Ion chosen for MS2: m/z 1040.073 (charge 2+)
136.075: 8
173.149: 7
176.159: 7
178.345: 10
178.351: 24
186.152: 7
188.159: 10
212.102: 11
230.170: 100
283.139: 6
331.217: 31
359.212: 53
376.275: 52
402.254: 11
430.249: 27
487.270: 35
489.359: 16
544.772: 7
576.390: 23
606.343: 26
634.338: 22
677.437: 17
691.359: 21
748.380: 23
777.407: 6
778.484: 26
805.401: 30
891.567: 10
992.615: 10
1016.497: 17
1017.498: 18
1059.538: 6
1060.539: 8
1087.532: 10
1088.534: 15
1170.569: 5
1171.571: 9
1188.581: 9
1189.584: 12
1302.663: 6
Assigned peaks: 376.275: y1; 489.359: y2; 576.390: y3; 677.437: y4; 778.484: y5; 891.567: y6; 992.615: y7; 359.212: b1; 430.249: b2; 487.270: b3; 634.338: b4; 691.359: b5; 748.380: b6; 805.401: b7; 1016.497: b9; 1087.532: b10; 1188.581: b11; 1170.569: b11-H2O; 331.217: a1; 402.254: a2; 606.343: a4; 777.407: a7; 1059.538: a10; 212.102: internal-PN; 283.139: internal-PNA; 230.170: intact tag; 1017.498: b9 13C; 1060.539: a10 13C; 1189.584: b11 13C
Potential peptides: {"[TMT6plex]-EAGFGGGPNATITTSLK[TMT6plex]": "very high, 99%"}
Formula: C86[13C]8H153N21[15N]2O29 | Calculated mass: 2078.1414 Da | Share of listed intensity explained: 86% | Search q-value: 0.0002 | Source protein: Major centromere autoantigen B (CENPB, P07199) | Position in protein: 386-402 | Protein's organism: Homo sapiens | Observed mass: 2078.131 Da

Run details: Organisms in this study: Homo sapiens and Mus musculus. Cryo-pulverized tumors lysed in 8M urea, LysC/trypsin digested, TMT11 labelled, high-pH RP fractionated (96 to 25 fractions); Fe-NTA phosphopeptide enrichment; Easy-nLC 1200 with Orbitrap Fusion Lumos, HCD. Experimental condition: material: patient-derived xenograft tumor; clinical group: ER-positive breast cancer; fraction: 05. Protein cleavage by trypsin. Frag. method: HCD.